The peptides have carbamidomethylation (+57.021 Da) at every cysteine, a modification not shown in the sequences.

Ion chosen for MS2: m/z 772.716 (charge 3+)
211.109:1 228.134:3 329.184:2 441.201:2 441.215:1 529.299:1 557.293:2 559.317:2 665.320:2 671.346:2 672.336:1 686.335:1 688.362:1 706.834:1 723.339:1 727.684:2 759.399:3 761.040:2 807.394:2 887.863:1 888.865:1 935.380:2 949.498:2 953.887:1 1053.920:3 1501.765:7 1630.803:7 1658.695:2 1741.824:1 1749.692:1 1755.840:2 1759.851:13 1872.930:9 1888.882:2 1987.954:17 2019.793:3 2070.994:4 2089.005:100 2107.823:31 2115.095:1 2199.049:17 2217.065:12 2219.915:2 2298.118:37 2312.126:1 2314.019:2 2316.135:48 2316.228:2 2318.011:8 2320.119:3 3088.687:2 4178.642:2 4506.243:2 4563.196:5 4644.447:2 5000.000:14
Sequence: VQTDLEESAERADIAENQLGK
Probability: 0.99
PTMs: none
Theoretical neutral mass: 2315.1241 Da
Explained intensity: 64%
Neutral mass: 2315.126 Da
Residues whose order the peaks leave open: S8-A12, D13-I14, N17-K21
Ion assignments:
211.109 1 b2-NH3+
228.134 3 b2+
329.184 2 b3+
441.201 2 unassigned
441.215 1 unassigned
529.299 1 a5+
557.293 2 b5+
559.317 2 y5+
665.320 2 b12++
671.346 2 unassigned
672.336 1 unassigned
686.335 1 b6+
688.362 1 y6+
706.834 1 unassigned
723.339 1 unassigned
727.684 2 unassigned
759.399 3 y7+
761.040 2 unassigned
807.394 2 y15-NH3++
887.863 1 unassigned
888.865 1 unassigned
935.380 2 unassigned
949.498 2 unassigned
953.887 1 unassigned
1053.920 3 unassigned
1501.765 7 y14+
1630.803 7 y15+
1658.695 2 unassigned
1741.824 1 y16-H2O+
1749.692 1 unassigned
1755.840 2 unassigned
1759.851 13 y16+
1872.930 9 y17+
1888.882 2 unassigned
1987.954 17 y18+
2019.793 3 unassigned
2070.994 4 y19-H2O+
2089.005 100 y19+
2107.823 31 unassigned
2115.095 1 unassigned
2199.049 17 y20-H2O+
2217.065 12 y20+
2219.915 2 unassigned
2298.118 37 unassigned
2312.126 1 unassigned
2314.019 2 unassigned
2316.135 48 precursor+
2316.228 2 unassigned
2318.011 8 unassigned
2320.119 3 unassigned
3088.687 2 unassigned
4178.642 2 unassigned
4506.243 2 unassigned
4563.196 5 unassigned
4644.447 2 unassigned
5000.000 14 unassigned

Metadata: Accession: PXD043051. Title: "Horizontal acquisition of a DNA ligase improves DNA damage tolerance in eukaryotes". The sample analysed here came from Adineta vaga. Conditions of this sample: material: whole animal soluble protein extract. For digestion, trypsin was used. Recorded on timsTOF Pro.